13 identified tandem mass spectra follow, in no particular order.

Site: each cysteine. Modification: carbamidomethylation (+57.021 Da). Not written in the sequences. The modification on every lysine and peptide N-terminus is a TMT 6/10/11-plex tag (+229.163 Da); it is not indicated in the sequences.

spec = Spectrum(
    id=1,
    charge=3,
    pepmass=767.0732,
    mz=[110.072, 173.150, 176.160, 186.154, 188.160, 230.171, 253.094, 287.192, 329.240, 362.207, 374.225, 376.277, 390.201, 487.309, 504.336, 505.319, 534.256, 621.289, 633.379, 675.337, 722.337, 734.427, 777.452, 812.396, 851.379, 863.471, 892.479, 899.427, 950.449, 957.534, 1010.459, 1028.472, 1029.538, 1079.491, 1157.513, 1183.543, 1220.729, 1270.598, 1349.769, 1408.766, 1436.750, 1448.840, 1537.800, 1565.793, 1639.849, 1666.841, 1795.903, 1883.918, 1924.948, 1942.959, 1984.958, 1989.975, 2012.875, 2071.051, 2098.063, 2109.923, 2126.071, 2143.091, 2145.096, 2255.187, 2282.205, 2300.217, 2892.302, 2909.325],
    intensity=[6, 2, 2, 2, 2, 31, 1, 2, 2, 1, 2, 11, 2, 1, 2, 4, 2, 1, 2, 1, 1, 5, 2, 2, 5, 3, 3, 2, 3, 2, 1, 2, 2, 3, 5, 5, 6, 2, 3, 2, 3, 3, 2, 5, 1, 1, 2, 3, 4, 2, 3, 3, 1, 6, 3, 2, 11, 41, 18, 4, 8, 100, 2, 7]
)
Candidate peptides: {"GSCSTEVEKETQEK": "firm"}
Modified residues: only the fixed ones
Elemental formula: C87[13C]12H166N21[15N]3O35S
Mass error: -0.2 ppm
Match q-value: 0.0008
Protein: V-type proton ATPase subunit G 1 (ATP6V1G1, O75348)
Measured neutral mass: 2298.198 Da
Stretches of unproven order: none
Peak assignments: [(230.171, "intact tag"), (287.192, "b1+"), (374.225, "b2+"), (376.277, "y1+"), (487.309, "y2-H2O+"), (505.319, "y2+"), (534.256, "b3+"), (621.289, "b4+"), (633.379, "y3+"), (722.337, "b5+"), (734.427, "y4+"), (851.379, "b6+"), (863.471, "y5+"), (950.449, "b7+"), (1079.491, "b8+"), (1220.729, "y6+"), (1349.769, "y7+"), (1436.750, "b9+"), (1448.840, "y8+"), (1537.800, "a10+"), (1565.793, "b10+"), (1666.841, "b11+")]

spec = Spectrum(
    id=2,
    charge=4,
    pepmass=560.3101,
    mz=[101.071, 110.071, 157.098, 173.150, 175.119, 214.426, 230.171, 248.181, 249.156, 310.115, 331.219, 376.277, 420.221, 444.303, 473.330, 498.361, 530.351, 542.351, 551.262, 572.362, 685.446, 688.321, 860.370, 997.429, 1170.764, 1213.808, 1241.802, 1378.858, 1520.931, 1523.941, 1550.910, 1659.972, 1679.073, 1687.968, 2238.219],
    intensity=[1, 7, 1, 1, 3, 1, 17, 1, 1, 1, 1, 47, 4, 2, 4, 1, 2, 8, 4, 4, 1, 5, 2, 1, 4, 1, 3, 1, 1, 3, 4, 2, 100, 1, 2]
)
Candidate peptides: {"TLQIQKAHGDHMASSR": "firm"}
Modified residues: only the fixed ones
Elemental formula: C89[13C]8H162N28[15N]2O28S
Mass error: +0.4 ppm
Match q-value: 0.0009
Protein: Probable ATP-dependent RNA helicase DDX20 (DDX20, Q9UHI6)
Measured neutral mass: 2237.211 Da
Stretches of unproven order: Q5-K6, G9-D10, A13-S15
Peak assignments: [(101.071, "imm. Q"), (110.071, "imm. H"), (175.119, "y1+"), (230.171, "intact tag"), (331.219, "b1+"), (420.221, "y4+"), (444.303, "b2+"), (551.262, "y5+"), (572.362, "b3+"), (685.446, "b4+"), (688.321, "y6+"), (860.370, "y8+"), (997.429, "y9+"), (1170.764, "b6+"), (1213.808, "a7+"), (1241.802, "b7+"), (1378.858, "b8+"), (1550.910, "b10+"), (1659.972, "a11+"), (1687.968, "b11+"), (2238.219, "precursor+")]

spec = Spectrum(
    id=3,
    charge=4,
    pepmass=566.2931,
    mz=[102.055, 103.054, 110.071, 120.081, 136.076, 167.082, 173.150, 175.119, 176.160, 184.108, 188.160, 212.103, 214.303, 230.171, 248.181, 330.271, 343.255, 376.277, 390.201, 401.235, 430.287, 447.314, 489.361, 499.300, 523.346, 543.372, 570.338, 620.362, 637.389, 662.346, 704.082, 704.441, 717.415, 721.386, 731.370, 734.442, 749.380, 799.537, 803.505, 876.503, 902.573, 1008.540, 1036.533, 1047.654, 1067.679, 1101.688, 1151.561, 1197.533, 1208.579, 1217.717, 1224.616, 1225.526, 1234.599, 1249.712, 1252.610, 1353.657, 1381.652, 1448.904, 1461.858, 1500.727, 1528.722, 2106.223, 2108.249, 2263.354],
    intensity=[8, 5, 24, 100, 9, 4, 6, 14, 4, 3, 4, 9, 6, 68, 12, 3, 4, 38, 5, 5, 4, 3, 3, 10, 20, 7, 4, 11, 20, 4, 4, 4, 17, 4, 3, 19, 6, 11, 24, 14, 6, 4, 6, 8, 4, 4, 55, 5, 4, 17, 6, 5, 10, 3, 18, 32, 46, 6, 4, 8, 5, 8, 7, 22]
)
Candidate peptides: {"CEKCDTEFPNFK": "firm"}
Modified residues: only the fixed ones
Elemental formula: C91[13C]12H159N20[15N]3O29S2
Mass error: +0.2 ppm
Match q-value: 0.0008
Protein: Replication protein A 70 kDa DNA-binding subunit (RPA1, P27694)
Measured neutral mass: 2261.143 Da
Stretches of unproven order: E2-K3
Peak assignments: [(102.055, "imm. E"), (120.081, "imm. F"), (184.108, "int PN-CO"), (212.103, "int PN"), (230.171, "intact tag"), (376.277, "y1+"), (390.201, "b1+"), (523.346, "y2+"), (620.362, "y3-NH3+"), (637.389, "y3+"), (717.415, "y4-NH3+"), (734.442, "y4+"), (876.503, "b3+"), (1008.540, "a4+"), (1036.533, "b4+"), (1151.561, "b5+"), (1224.616, "a6+"), (1234.599, "b6-H2O+"), (1252.610, "b6+"), (1353.657, "a7+"), (1381.652, "b7+"), (1500.727, "a8+"), (1528.722, "b8+")]

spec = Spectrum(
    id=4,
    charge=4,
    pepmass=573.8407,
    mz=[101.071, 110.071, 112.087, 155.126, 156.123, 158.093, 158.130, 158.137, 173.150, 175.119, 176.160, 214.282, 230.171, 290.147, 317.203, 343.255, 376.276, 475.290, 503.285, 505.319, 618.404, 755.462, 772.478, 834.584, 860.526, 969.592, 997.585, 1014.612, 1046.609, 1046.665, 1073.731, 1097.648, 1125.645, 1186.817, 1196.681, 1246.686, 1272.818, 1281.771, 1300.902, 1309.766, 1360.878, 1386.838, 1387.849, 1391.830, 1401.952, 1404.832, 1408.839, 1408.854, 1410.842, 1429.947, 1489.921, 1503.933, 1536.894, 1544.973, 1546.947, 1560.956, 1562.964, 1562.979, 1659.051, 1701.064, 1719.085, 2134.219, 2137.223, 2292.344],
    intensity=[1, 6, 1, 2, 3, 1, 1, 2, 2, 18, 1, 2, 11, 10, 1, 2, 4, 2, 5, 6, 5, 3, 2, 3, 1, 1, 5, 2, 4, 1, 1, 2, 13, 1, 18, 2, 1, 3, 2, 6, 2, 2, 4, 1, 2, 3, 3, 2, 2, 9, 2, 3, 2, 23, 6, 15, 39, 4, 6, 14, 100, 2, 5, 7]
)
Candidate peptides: {"KGSEHQAIVQHLEK at M+1": "good"}
Modified residues: only the fixed ones
Elemental formula: C93[13C]12H174N25[15N]3O28
Measured neutral mass: 2291.334 Da (M+1 peak)
Stretches of unproven order: K1-E4
Peak assignments: [(101.071, "imm. Q"), (110.071, "imm. H"), (230.171, "intact tag"), (376.276, "y1+"), (505.319, "y2+"), (618.404, "y3+"), (755.462, "y4+"), (860.526, "b4+"), (969.592, "a5+"), (997.585, "b5+"), (1097.648, "a6+"), (1125.645, "b6+"), (1196.681, "b7+"), (1281.771, "a8+"), (1309.766, "b8+"), (1408.839, "b9+"), (1536.894, "b10+")]

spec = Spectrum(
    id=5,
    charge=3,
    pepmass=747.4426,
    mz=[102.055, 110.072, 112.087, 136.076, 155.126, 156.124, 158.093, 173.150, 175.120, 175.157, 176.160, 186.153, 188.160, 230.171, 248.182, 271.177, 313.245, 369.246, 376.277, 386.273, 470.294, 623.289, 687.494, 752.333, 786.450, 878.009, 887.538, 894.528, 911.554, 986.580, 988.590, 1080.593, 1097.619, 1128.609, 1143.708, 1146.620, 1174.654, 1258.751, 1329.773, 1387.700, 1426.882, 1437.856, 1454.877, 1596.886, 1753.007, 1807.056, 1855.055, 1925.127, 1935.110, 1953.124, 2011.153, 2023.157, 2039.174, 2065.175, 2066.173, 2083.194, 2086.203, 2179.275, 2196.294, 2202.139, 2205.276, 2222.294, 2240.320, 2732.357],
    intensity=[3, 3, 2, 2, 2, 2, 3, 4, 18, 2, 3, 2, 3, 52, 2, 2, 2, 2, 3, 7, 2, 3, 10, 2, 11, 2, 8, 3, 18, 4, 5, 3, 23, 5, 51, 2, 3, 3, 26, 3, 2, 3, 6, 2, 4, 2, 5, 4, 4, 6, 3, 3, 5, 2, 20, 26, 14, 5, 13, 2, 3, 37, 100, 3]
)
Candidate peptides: {"RTPVIDADKPVSSQLR": "good"}
Modified residues: only the fixed ones
Elemental formula: C92[13C]8H172N26[15N]2O29
Mass error: +0.3 ppm
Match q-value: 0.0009
Protein: Cytoplasmic dynein 1 heavy chain 1 (DYNC1H1, Q14204)
Measured neutral mass: 2239.306 Da
Stretches of unproven order: T2-D6, A7-D8, P10-Q14
Peak assignments: [(112.087, "imm. R-NH3"), (158.093, "y1-NH3+"), (175.120, "y1+"), (230.171, "intact tag"), (271.177, "y2-NH3+"), (386.273, "b1+"), (470.294, "b2-NH3+"), (786.450, "y7+"), (894.528, "b6-NH3+"), (911.554, "b6+"), (1080.593, "b8-NH3+"), (1097.619, "b8+"), (1143.708, "y8+"), (1329.773, "y10+"), (1426.882, "a9+"), (1437.856, "b9-NH3+"), (1454.877, "b9+"), (1807.056, "b13-H2O+"), (1855.055, "y15+"), (1925.127, "a14+"), (1935.110, "b14-H2O+"), (1953.124, "b14+"), (2240.320, "precursor+")]

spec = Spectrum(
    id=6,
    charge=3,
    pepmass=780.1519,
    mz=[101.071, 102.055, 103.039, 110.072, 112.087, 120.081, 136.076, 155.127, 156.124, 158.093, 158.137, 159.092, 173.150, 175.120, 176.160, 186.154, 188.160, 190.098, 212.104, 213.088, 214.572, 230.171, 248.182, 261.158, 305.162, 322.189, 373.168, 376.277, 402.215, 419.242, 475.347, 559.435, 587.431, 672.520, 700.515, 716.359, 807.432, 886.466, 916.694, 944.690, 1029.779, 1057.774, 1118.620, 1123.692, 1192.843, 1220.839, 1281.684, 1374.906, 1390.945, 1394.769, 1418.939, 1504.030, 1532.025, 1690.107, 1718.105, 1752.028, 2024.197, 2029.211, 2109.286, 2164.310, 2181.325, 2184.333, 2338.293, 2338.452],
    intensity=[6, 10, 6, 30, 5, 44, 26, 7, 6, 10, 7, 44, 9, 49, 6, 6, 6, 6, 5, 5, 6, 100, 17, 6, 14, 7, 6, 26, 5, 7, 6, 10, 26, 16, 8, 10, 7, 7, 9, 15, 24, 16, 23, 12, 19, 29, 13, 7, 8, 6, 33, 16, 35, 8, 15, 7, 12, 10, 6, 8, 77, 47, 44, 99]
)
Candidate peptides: {"KKIYPTIWWLFR": "firm"}
Modified residues: only the fixed ones
Elemental formula: C109[13C]12H183N22[15N]3O21
Mass error: +0.2 ppm
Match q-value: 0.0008
Protein: Glucose-6-phosphate 1-dehydrogenase (G6PD, P11413)
Measured neutral mass: 2337.434 Da
Stretches of unproven order: P5-T6, W9-L10
Peak assignments: [(112.087, "imm. R-NH3"), (120.081, "imm. F"), (136.076, "imm. Y"), (158.093, "y1-NH3+"), (159.092, "imm. W"), (175.120, "y1+"), (230.171, "intact tag"), (305.162, "y2-NH3+"), (322.189, "y2+"), (373.168, "int WW"), (559.435, "a1+"), (587.431, "b1+"), (807.432, "y5+"), (916.694, "a2+"), (944.690, "b2+"), (1029.779, "a3+"), (1057.774, "b3+"), (1118.620, "y8+"), (1192.843, "a4+"), (1220.839, "b4+"), (1281.684, "y9+"), (1390.945, "a6+"), (1394.769, "y10+"), (1418.939, "b6+"), (1504.030, "a7+"), (1532.025, "b7+"), (1690.107, "a8+"), (1718.105, "b8+"), (1752.028, "y11+"), (2338.452, "precursor+")]

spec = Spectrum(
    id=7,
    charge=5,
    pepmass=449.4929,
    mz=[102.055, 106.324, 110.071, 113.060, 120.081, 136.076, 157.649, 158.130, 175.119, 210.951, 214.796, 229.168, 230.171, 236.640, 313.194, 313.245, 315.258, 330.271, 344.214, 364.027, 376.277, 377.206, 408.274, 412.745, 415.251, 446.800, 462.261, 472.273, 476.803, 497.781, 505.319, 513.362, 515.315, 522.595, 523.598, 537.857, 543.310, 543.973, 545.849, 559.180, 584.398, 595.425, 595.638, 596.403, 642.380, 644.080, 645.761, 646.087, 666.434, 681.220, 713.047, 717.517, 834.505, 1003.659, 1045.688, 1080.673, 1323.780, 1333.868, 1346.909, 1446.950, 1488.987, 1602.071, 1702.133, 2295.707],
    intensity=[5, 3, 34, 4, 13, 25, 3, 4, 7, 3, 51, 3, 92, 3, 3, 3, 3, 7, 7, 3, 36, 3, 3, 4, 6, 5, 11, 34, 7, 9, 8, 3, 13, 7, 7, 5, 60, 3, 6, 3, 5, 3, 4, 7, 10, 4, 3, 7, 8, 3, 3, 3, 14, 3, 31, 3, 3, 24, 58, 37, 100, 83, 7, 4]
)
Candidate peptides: {"NAGAVIGKGGKNIK": "firm"}
Modified residues: only the fixed ones
Elemental formula: C89[13C]16H183N23[15N]4O25
Mass error: -0.7 ppm
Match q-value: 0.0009
Protein: Heterogeneous nuclear ribonucleoprotein K (HNRNPK, P61978)
Measured neutral mass: 2242.428 Da
Stretches of unproven order: G7-K8, G9-I13
Peak assignments: [(230.171, "intact tag"), (344.214, "b1+"), (376.277, "y1+"), (415.251, "b2+"), (472.273, "b3+"), (515.315, "a4+"), (537.857, "y6++"), (543.310, "b4+"), (642.380, "b5+"), (1488.987, "y8+"), (1602.071, "y9+")]

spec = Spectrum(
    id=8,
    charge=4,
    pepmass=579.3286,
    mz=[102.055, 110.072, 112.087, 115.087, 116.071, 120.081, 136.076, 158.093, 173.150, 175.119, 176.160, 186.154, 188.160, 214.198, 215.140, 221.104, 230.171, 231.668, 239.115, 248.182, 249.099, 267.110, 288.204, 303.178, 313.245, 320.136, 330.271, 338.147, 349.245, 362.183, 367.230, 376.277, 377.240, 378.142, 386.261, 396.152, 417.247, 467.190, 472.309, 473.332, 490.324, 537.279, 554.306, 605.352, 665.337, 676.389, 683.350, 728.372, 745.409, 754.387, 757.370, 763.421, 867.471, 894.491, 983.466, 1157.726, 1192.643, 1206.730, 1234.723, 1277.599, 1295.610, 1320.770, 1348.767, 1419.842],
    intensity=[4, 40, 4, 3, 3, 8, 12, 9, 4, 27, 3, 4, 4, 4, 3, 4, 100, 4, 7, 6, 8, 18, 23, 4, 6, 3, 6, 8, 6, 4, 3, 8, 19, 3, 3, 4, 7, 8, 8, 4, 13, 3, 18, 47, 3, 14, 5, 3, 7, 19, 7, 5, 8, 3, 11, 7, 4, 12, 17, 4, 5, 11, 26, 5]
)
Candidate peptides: {"FIDASNKNVIAEHEIR": "firm"}
Modified residues: only the fixed ones
Elemental formula: C97[13C]8H170N26[15N]2O30
Mass error: +0.3 ppm
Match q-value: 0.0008
Protein: Ankyrin repeat and SAM domain-containing protein 1A (ANKS1A, Q92625)
Measured neutral mass: 2313.285 Da
Stretches of unproven order: N6-K7
Peak assignments: [(102.055, "imm. E"), (110.072, "imm. H"), (112.087, "imm. R-NH3"), (120.081, "imm. F"), (158.093, "y1-NH3+"), (175.119, "y1+"), (230.171, "intact tag"), (239.115, "int EH-CO"), (249.099, "int EH-H2O"), (267.110, "int EH"), (288.204, "y2+"), (320.136, "int AEH-H2O"), (338.147, "int AEH"), (349.245, "a1+"), (377.240, "b1+"), (378.142, "int EHE-H2O"), (396.152, "int EHE"), (417.247, "y3+"), (467.190, "int AEHE"), (472.309, "b2-H2O+"), (490.324, "b2+"), (537.279, "y4-NH3+"), (554.306, "y4+"), (605.352, "b3+"), (665.337, "y5-H2O+"), (676.389, "b4+"), (683.350, "y5+"), (745.409, "b5-H2O+"), (754.387, "y6+"), (763.421, "b5+"), (867.471, "y7+"), (1206.730, "a7+"), (1234.723, "b7+"), (1320.770, "a8+"), (1348.767, "b8+"), (1419.842, "y10-H2O+")]

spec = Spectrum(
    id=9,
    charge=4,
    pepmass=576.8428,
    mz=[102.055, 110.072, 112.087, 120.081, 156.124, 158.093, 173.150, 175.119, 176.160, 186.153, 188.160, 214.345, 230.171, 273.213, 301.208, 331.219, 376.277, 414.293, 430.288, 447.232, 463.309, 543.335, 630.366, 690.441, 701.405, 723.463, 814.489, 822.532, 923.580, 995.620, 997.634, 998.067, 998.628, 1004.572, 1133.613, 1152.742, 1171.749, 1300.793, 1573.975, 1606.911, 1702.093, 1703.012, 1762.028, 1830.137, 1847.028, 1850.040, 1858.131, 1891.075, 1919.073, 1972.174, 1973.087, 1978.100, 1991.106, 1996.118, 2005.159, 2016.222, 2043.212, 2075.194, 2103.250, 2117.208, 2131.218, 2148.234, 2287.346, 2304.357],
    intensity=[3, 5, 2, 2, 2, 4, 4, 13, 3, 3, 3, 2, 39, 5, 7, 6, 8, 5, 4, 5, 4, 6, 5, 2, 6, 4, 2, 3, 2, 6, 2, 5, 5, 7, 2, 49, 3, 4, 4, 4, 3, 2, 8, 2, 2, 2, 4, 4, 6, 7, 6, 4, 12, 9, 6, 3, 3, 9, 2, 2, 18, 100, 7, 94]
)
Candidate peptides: {"ALESALKEAKENASR": "firm"}
Modified residues: only the fixed ones
Elemental formula: C91[13C]12H177N24[15N]3O31
Mass error: +0.2 ppm
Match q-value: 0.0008
Protein: Kinesin-1 heavy chain (KIF5B, P33176)
Measured neutral mass: 2303.342 Da
Stretches of unproven order: A9-E11
Peak assignments: [(102.055, "imm. E"), (112.087, "imm. R-NH3"), (158.093, "y1-NH3+"), (175.119, "y1+"), (230.171, "intact tag"), (273.213, "a1+"), (301.208, "b1+"), (414.293, "b2+"), (447.232, "y4+"), (543.335, "b3+"), (630.366, "b4+"), (701.405, "b5+"), (814.489, "b6+"), (1004.572, "y7+"), (1133.613, "y8+"), (1171.749, "b7+"), (1300.793, "b8+"), (1762.028, "y12+"), (1830.137, "a11+"), (1858.131, "b11+"), (1891.075, "y13+"), (1972.174, "b12+"), (2043.212, "b13+"), (2304.357, "precursor+")]

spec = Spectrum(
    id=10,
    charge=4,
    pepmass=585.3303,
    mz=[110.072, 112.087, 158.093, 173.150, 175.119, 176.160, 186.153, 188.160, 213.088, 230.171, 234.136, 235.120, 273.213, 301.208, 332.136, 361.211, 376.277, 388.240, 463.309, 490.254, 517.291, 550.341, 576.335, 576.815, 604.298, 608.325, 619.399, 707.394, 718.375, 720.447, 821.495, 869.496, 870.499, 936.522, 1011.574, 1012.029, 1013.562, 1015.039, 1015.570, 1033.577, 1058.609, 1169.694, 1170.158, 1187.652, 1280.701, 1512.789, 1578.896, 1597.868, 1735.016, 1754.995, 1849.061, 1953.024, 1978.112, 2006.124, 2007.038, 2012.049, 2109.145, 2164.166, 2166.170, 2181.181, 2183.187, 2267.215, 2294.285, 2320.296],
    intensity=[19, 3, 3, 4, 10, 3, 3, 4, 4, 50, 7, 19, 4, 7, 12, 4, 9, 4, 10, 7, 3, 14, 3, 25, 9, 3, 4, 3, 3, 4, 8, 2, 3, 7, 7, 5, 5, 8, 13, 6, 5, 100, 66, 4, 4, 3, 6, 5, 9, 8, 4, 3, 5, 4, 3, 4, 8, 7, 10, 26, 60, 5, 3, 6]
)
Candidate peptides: {"MENPKESSSSLKTGR": "good"}
Modified residues: only the fixed ones
Elemental formula: C90[13C]12H175N24[15N]3O32S
Mass error: -0.4 ppm
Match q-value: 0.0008
Protein: General transcription factor 3C polypeptide 1 (GTF3C1, Q12789)
Measured neutral mass: 2337.292 Da
Stretches of unproven order: P4-K5, S7-K12, T13-G14
Peak assignments: [(112.087, "imm. R-NH3"), (158.093, "y1-NH3+"), (175.119, "y1+"), (230.171, "intact tag"), (361.211, "b1+"), (490.254, "b2+"), (576.335, "y9++"), (604.298, "b3+"), (1058.609, "b5+"), (1187.652, "b6+"), (1280.701, "y10+"), (1735.016, "y12+"), (1849.061, "y13+"), (1978.112, "y14+"), (2006.124, "b12+")]

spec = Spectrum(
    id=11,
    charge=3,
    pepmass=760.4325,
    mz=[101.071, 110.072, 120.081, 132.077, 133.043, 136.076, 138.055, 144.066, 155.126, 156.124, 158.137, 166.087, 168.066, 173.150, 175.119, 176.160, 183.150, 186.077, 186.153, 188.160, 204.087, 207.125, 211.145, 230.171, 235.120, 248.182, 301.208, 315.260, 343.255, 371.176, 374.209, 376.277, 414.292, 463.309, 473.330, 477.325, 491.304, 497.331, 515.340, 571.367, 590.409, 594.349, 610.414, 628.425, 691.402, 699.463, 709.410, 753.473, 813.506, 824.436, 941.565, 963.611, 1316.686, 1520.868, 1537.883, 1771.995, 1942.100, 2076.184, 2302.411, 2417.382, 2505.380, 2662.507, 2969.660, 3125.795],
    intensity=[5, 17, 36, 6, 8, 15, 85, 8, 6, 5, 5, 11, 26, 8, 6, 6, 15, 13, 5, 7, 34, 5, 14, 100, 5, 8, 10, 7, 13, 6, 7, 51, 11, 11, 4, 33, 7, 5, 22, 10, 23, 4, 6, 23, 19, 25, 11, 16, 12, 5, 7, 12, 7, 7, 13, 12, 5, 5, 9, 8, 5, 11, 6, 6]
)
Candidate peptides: {"AITIANQTNCPLYITK": "firm"}
Modified residues: only the fixed ones
Elemental formula: C96[13C]8H173N23[15N]2O29S
Mass error: -0.2 ppm
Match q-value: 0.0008
Protein: Dihydropyrimidinase-related protein 2 (DPYSL2, Q16555)
Measured neutral mass: 2278.276 Da
Stretches of unproven order: T8-C10, P11-L12
Peak assignments: [(101.071, "imm. Q"), (133.043, "imm. C(cam)"), (136.076, "imm. Y"), (230.171, "intact tag"), (301.208, "b1+"), (371.176, "int CPL"), (374.209, "int PLY"), (376.277, "y1+"), (414.292, "b2+"), (477.325, "y2+"), (497.331, "b3-H2O+"), (515.340, "b3+"), (590.409, "y3+"), (610.414, "b4-H2O+"), (628.425, "b4+"), (699.463, "b5+"), (753.473, "y4+"), (813.506, "b6+"), (941.565, "b7+"), (963.611, "y6+"), (1316.686, "b10+")]

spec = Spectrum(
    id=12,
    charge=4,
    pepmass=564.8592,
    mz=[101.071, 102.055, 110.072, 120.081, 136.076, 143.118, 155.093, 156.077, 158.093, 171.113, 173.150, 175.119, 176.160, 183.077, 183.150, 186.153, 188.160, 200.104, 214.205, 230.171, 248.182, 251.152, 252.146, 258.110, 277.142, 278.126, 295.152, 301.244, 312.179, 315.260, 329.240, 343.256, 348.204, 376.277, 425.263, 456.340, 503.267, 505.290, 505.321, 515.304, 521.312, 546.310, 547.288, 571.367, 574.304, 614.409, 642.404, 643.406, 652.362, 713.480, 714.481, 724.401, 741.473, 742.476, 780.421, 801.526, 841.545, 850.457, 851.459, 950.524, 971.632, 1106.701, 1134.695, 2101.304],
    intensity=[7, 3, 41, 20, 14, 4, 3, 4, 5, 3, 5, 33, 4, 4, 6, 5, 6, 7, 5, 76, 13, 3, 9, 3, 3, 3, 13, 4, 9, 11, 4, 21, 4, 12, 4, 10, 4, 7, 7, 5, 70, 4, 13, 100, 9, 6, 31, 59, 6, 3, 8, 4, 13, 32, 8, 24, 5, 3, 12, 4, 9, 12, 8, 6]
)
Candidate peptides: {"VKDIGYIFKEK": "firm"}
Modified residues: only the fixed ones
Elemental formula: C96[13C]16H182N18[15N]4O25
Mass error: +0.5 ppm
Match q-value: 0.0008
Protein: Retinoblastoma-associated protein (RB1, P06400)
Measured neutral mass: 2255.408 Da
Stretches of unproven order: K2-D3, I4-G5, I7-K9
Peak assignments: [(102.055, "imm. E"), (120.081, "imm. F"), (136.076, "imm. Y"), (230.171, "intact tag"), (301.244, "a1+"), (329.240, "b1+"), (376.277, "y1+"), (505.321, "y2+"), (643.406, "y6++"), (801.526, "b3+"), (971.632, "b5+"), (1106.701, "a6+"), (1134.695, "b6+")]

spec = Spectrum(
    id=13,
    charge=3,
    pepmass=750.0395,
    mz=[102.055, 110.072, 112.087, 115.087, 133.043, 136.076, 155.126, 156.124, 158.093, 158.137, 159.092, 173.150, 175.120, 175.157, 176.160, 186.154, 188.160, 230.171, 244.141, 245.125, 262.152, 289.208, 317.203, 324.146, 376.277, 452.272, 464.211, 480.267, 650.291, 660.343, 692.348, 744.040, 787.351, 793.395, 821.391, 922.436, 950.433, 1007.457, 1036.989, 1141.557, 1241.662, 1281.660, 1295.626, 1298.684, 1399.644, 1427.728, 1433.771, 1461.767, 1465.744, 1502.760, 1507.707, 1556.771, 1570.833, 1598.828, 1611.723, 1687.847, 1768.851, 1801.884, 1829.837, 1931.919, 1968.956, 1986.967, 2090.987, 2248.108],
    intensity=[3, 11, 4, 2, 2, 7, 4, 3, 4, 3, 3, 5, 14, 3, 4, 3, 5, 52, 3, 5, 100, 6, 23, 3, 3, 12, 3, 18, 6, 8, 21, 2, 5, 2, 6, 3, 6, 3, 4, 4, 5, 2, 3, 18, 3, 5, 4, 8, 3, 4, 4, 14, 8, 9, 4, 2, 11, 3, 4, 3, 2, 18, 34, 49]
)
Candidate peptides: {"SYPDEEGPKHWSDSR": "firm"}
Modified residues: only the fixed ones
Elemental formula: C93[13C]8H148N24[15N]2O32
Mass error: +0.2 ppm
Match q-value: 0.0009
Protein: Procollagen galactosyltransferase 1 (COLGALT1, Q8NBJ5)
Measured neutral mass: 2247.097 Da
Stretches of unproven order: P3-D4, P8-K9, S12-D13
Peak assignments: [(102.055, "imm. E"), (110.072, "imm. H"), (112.087, "imm. R-NH3"), (136.076, "imm. Y"), (158.093, "y1-NH3+"), (159.092, "imm. W"), (175.120, "y1+"), (230.171, "intact tag"), (244.141, "y2-H2O+"), (245.125, "y2-NH3+"), (262.152, "y2+"), (289.208, "a1+"), (317.203, "b1+"), (324.146, "int HW"), (452.272, "a2+"), (464.211, "y4+"), (480.267, "b2+"), (650.291, "y5+"), (692.348, "b4+"), (744.040, "precursor-H2O+++"), (787.351, "y6+"), (793.395, "a5+"), (821.391, "b5+"), (922.436, "a6+"), (950.433, "b6+"), (1007.457, "b7+"), (1241.662, "y8+"), (1281.660, "y9-NH3+"), (1298.684, "y9+"), (1427.728, "y10+"), (1433.771, "a9+"), (1461.767, "b9+"), (1556.771, "y11+"), (1570.833, "a10+"), (1598.828, "b10+"), (1768.851, "y13+"), (1931.919, "y14+"), (1968.956, "b13-H2O+"), (1986.967, "b13+"), (2248.108, "precursor+")]

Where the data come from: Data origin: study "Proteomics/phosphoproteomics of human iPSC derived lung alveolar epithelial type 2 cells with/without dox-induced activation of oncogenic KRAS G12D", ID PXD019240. The sample was obtained from Homo sapiens. Tryptic digestion, TMT 10-plex labelling of eight samples, pooling, basic reversed-phase HPLC into 12 fractions; each fraction analysed directly for proteome and after phosphopeptide enrichment; HCD on Q Exactive HF-X; MaxQuant/Andromeda peak lists. The enzyme used for digestion was trypsin. Instrument: Q Exactive HF-X. Fragment peaks have been charge-reduced to 1+ wherever their charge could be determined.